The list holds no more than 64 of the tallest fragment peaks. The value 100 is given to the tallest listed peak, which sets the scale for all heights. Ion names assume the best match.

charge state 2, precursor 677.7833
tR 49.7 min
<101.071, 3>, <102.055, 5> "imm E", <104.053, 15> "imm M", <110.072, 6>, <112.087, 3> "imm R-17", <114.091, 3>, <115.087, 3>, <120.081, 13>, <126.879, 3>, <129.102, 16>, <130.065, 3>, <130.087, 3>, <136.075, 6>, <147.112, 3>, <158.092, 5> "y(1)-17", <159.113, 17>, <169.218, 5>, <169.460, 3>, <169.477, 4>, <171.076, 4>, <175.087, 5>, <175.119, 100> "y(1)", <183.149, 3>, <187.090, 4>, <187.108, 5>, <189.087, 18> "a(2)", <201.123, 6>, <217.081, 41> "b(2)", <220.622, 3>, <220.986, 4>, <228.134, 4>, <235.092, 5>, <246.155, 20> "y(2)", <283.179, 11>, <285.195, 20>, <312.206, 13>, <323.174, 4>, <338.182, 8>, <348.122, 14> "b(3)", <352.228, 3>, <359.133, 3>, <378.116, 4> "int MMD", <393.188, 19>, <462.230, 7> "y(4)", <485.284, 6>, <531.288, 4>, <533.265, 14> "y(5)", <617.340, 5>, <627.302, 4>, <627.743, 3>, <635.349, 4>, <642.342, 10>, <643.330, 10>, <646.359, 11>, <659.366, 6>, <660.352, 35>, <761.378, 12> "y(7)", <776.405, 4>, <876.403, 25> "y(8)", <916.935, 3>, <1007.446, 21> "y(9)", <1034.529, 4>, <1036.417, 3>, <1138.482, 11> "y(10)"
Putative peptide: SEMMDDLATDAR (99%)
Mods: none | Error: -1.5 ppm | Intensity explained: 49% | Cleavages seen: 8 of 11 | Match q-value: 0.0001 | Precursor neutral mass: 1353.552 Da

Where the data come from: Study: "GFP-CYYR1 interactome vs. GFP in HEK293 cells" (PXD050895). Source organism: Homo sapiens. The sample: strain: HEK293; material: cell lysate; extract: GFP-Trap affinity pull-down. The digest was prepared with trypsin. Fragmentation: HCD; instrument: Q Exactive HF-X.